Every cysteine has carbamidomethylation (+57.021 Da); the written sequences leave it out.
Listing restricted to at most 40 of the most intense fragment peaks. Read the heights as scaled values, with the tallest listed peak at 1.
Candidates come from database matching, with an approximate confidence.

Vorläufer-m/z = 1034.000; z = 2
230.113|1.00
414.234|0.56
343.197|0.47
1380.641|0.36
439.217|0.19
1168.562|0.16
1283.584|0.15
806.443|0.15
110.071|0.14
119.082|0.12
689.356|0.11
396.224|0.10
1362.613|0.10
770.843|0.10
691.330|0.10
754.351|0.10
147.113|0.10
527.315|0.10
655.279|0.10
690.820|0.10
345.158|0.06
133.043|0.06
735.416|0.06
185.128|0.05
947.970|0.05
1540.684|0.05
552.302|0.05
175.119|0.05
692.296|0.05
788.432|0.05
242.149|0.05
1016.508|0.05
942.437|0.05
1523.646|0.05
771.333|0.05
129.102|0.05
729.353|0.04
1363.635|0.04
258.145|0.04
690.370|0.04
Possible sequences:
1) TQIAICPN(+0.98)NHEVHIYEK | 95%
Modifications: deamidation on N8
Molecular formula: C90H139N25O29S
From protein: Actin-related protein 2/3 complex subunit 1B (ARPC1B, O15143)
Location: 21-37
Neutral mass: 2065.985 Da
Order taken from the database: T1-Q2, N9-E11, Y15-E16
Interpreted peaks:
110.071 immonium H
129.102 y1-H2O
133.043 immonium C(cam)
147.113 y1
185.128 internal-IA
230.113 b2
242.149 internal-QI
258.145 y2-H2O
343.197 b3
345.158 internal-AIC
396.224 b4-H2O
414.234 b4
439.217 y3
527.315 b5
552.302 y4
689.356 y5
690.820 y11 2+
692.296 internal-PN(+0.98)NHEV
770.843 y12 2+
788.432 y6
1168.562 y9
1283.584 y10
1363.635 y11-NH3
1380.641 y11
1523.646 y12-NH3
1540.684 y12

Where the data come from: Material from Homo sapiens was analysed. The sample: run type: fraction series; strain: HCCLM3; material: cells; health: hepatocellular carcinoma; method: Q Exactive, data-dependent LC-MS/MS. Which fragmentation method? HCD.